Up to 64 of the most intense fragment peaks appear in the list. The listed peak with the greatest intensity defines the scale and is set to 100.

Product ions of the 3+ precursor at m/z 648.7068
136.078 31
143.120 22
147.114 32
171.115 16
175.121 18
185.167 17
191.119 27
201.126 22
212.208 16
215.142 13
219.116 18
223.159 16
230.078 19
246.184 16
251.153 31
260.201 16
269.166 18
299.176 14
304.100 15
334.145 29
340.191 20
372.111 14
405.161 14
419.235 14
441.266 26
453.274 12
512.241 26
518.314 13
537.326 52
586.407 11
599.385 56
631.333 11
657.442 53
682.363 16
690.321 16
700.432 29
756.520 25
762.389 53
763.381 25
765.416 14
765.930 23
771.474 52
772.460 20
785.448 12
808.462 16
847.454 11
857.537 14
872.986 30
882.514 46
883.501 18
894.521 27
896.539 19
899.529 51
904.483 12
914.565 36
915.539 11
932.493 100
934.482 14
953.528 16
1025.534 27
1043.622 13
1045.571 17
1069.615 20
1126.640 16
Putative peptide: HLPGLEDLGIQATPLELK
Estimated probability: 99%
Molecular formula: C88H146N22O27 | Precursor error: +13.3 ppm | Taxon: Homo sapiens | Neutral mass: 1943.099 Da | Stretches of unproven order: H1-L2, P3-L5, E6-D7, L8-G9, P14-E16
Ions assigned: y1 at 147.114, a2 at 223.159, b2 at 251.153, y2 at 260.201, internal GIQ at 299.176, internal PLE at 340.191, y8-H2O²⁺ at 441.266, internal PLEL at 453.274, internal PGLED at 512.241, b5 at 518.314, y5 at 599.385, y6 at 700.432, b7 at 762.389, y7 at 771.474, y8-NH3 at 882.514, y8 at 899.529, b9 at 932.493, b10 at 1045.571

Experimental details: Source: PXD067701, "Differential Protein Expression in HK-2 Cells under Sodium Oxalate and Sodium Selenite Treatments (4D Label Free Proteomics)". The origin of the sample is Homo sapiens. Sample details: strain: HK-2; material: cells. The peptides come from proteins digested with trypsin. Data were collected with HCD fragmentation on Q Exactive.